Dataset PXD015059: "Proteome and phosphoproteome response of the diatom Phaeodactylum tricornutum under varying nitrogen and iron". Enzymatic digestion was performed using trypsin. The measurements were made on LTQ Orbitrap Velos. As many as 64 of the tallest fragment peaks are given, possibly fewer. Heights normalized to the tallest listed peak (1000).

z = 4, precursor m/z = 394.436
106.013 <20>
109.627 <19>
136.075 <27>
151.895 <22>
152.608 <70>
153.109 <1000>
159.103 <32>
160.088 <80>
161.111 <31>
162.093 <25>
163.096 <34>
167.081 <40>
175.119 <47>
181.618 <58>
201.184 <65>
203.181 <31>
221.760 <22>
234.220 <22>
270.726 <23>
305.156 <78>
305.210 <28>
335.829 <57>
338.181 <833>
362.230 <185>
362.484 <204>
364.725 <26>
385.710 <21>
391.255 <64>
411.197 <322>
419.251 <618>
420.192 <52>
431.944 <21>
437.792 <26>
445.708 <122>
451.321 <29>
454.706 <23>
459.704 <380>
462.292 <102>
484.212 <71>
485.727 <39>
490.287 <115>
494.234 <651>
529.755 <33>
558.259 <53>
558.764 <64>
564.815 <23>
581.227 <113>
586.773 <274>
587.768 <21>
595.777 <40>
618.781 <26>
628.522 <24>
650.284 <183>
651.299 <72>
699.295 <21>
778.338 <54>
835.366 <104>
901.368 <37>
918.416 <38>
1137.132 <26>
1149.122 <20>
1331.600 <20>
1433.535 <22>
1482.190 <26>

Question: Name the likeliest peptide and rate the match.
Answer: [+304.2054]-GGAPS[+79.9663]PDRDYR (prob. 99%)

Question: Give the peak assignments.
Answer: 338.181 [y_2] | 494.234 [y_8-H3PO4²⁺] | 419.251 [b_2] | 411.197 [y_6²⁺] | 362.484 [y_8³⁺] | 362.230 [b_1] | 445.708 [y_7-H3PO4²⁺] | 490.287 [b_3] | 462.292 [a_3] | 305.156 [y_4²⁺] | 484.212 [int PDRD] | 558.764 [y_10-H3PO4²⁺ iso1] | 391.255 [a_2] | 558.259 [y_10-H3PO4²⁺] | 175.119 [y_1] | 529.755 [y_9-H3PO4²⁺] | 305.210 [intact tag] | 136.075 [imm(Y)]